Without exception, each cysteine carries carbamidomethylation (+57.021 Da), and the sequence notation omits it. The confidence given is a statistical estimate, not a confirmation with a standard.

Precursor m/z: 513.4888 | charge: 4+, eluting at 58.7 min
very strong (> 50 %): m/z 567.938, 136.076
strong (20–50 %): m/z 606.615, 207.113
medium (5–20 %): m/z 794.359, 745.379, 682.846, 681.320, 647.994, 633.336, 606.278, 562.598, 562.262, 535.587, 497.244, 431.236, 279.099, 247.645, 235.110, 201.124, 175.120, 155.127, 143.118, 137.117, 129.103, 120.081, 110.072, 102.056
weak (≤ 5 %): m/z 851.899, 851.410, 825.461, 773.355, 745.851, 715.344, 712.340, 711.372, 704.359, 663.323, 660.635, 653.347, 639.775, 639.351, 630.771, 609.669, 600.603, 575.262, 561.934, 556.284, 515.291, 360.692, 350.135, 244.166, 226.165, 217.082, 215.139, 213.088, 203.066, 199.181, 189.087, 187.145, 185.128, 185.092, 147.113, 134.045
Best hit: AYDPDYERAYSPEYRR
Est. probability: 98%
Also possible: n/a
Chemical formula: C91H127N25O30; Theoretical neutral mass: 2049.9181 Da; Precursor error: +3.9 ppm; Intensity explained: 61%; Bonds covered: 8 of 15; Protein: Tight junction protein 2 (TJP2, Q9UDY2); Position in protein: 256-271; Species: Homo sapiens; Order taken from the database: Y6-S11, P12-E13, Y14-R15
Annotation: Imm-E (102.056), Imm-Y (136.076), y1 (175.120), int. SP (185.092), a2 (207.113), int. DP (213.088), b2 (235.110), y3(2+) (247.645), int. YD (279.099), b3 (350.135), y5(2+) (360.692), y11(3+) (497.244), y12(3+) (535.587), y13(3+) (567.938), y14(3+) (606.278), y14(3+) iso1 (606.615), y15(3+) (660.635), y12-NH3(2+) (794.359), y13(2+) (851.410)

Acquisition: The sample comes from Homo sapiens. Sample conditions: material: prostate tissue, FFPE radical prostatectomy; extract: whole cell protein extract, FASP digest; method: super-SILAC spike-in, SAX fractionation, Q Exactive. Proteins were digested with trypsin. Frag. method: HCD.